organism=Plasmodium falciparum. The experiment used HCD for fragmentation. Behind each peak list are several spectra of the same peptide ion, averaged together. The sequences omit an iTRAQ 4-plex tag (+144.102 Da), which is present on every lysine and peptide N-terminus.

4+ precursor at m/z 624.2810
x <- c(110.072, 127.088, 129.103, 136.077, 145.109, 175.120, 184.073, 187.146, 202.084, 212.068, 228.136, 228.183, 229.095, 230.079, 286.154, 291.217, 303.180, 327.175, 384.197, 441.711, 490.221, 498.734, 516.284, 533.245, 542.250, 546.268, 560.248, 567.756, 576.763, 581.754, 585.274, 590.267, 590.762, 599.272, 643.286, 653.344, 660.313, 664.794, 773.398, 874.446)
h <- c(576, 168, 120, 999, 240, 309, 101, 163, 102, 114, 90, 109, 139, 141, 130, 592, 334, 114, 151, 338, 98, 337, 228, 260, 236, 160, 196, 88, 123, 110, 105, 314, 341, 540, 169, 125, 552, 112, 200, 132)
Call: LEEHNDNSNMEYTINNEQR, 0.99
Molecular formula: C98[13C]3H156N31[15N]O40S
Monoisotopic mass: 2493.0948 Da
Share of listed intensity explained: 80%
Bonds covered: 14 of 18
Residues the ladder does not order: L1-E3, E11-Y12, N16-E17
Interpreted peaks: y1 (175.120) | y2 (303.180) | y4 (546.268) | y5 (660.313) | y6 (773.398) | y7 (874.446) | b3 (516.284) | b4 (653.344) | b4(2+) (327.175) | b5(2+) (384.197) | b6(2+) (441.711) | b7(2+) (498.734) | b8(2+) (542.250) | b9(2+) (599.272) | b10(2+) (664.794) | y2-NH3 (286.154) | y5-NH3 (643.286) | b7-NH3(2+) (490.221) | b8-H2O(2+) (533.245) | b9-H2O(2+) (590.267) | b9-NH3(2+) (590.762) | internal NS-H2O (184.073) | internal NS (202.084) | internal IN (228.136) | internal NN (229.095) | internal ND (230.079) | Imm-H (110.072) | Imm-Y (136.077) | whole tag (145.109)